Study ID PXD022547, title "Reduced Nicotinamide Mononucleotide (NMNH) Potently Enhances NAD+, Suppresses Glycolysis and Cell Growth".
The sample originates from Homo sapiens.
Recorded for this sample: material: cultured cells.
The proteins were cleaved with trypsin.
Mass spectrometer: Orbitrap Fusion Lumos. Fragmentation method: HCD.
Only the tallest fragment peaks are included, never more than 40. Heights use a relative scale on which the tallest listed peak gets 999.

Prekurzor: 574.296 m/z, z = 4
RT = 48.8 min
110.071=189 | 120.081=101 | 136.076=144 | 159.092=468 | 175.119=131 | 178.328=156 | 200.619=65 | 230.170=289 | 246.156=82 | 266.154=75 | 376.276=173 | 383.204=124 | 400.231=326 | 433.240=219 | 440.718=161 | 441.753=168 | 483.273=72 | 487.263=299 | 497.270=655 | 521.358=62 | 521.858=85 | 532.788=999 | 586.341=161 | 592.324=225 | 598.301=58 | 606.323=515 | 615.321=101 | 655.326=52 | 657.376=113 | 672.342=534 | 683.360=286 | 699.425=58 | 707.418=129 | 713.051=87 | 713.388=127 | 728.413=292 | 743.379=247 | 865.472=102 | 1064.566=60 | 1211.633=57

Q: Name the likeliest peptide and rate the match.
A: [+229.1629]-GAVEAAHQAFPGWAGQSPGAR
Reliability: 99%
Lower-ranked matches: -

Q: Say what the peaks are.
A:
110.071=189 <immonium H> | 120.081=101 <immonium F> | 136.076=144 <?> | 159.092=468 <immonium W> | 175.119=131 <y1> | 178.328=156 <?> | 200.619=65 <y4²⁺> | 230.170=289 <tag ion> | 246.156=82 <y2> | 266.154=75 <?> | 376.276=173 <?> | 383.204=124 <y4-NH3> | 400.231=326 <y4> | 433.240=219 <b7²⁺> | 440.718=161 <?> | 441.753=168 <?> | 483.273=72 <?> | 487.263=299 <y5> | 497.270=655 <b8²⁺> | 521.358=62 <?> | 521.858=85 <?> | 532.788=999 <b9²⁺> | 586.341=161 <b4> | 592.324=225 <?> | 598.301=58 <y6-NH3> | 606.323=515 <b10²⁺> | 615.321=101 <y6> | 655.326=52 <?> | 657.376=113 <b5> | 672.342=534 <y7> | 683.360=286 <b12²⁺> | 699.425=58 <?> | 707.418=129 <?> | 713.051=87 <?> | 713.388=127 <?> | 728.413=292 <b6> | 743.379=247 <y8> | 865.472=102 <b7> | 1064.566=60 <b9> | 1211.633=57 <b10>

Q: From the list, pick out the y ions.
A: y1, y2, y4, y5, y6, y7 and y8.

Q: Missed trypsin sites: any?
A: None present.

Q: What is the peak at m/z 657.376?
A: The identity of the m/z 657.376 peak is b5: the first 5 residues (GAVEA), charge 1+.

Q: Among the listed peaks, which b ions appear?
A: b4, b5, b6, b7, b8, b9, b10 and b12.